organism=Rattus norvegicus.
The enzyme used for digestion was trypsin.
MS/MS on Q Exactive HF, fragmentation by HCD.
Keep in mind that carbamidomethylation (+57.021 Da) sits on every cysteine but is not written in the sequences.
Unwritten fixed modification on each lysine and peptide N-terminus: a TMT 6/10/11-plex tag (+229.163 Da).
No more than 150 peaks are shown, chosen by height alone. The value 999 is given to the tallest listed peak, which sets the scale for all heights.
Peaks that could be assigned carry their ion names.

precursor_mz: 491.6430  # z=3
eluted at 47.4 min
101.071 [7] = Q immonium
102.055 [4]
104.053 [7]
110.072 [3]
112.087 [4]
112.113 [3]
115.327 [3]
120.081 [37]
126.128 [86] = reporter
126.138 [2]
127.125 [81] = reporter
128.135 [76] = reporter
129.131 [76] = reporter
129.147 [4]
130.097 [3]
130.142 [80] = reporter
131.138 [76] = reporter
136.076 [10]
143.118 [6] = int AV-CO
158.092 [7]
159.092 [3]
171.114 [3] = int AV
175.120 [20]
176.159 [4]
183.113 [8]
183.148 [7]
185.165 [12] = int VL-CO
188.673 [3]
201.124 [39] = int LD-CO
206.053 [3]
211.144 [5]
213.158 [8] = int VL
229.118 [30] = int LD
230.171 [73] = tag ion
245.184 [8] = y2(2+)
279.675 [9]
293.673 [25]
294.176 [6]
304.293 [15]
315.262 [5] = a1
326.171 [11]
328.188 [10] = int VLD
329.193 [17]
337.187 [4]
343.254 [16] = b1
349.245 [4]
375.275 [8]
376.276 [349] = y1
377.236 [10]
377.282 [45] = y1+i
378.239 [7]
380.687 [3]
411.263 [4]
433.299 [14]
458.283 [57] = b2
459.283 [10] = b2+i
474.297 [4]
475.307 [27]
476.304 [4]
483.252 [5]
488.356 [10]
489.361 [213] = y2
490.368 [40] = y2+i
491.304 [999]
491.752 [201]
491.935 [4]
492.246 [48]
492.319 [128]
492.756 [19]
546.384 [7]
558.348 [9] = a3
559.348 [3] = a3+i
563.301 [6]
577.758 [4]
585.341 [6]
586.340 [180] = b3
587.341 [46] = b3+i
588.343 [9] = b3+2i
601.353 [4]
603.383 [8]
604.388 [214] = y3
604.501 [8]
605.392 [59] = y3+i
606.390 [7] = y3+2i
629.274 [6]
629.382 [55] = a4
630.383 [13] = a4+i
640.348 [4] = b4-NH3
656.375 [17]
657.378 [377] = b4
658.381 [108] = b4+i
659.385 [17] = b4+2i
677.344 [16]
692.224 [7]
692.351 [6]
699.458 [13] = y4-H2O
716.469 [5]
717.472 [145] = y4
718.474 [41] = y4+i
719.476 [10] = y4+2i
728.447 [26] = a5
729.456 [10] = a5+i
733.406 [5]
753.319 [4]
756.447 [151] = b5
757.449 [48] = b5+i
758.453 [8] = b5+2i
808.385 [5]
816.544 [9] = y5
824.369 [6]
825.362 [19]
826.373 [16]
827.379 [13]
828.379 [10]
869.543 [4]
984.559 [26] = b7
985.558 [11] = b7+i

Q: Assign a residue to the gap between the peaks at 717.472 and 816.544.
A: The gap comes to 99.072. The residue that fits is valine (V), residue mass 99.068.

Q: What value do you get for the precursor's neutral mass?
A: M = (m/z − 1.00728) × 3 = 1471.907 Da.

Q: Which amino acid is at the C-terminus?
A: Lysine [K].

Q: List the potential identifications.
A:
1. LDQAVLDLK [almost certain]

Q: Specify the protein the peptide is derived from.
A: Protein unc-45 homolog A (Unc45a, Q32PZ3), residues 108 to 116 (not unique: other genes encoding it, 1).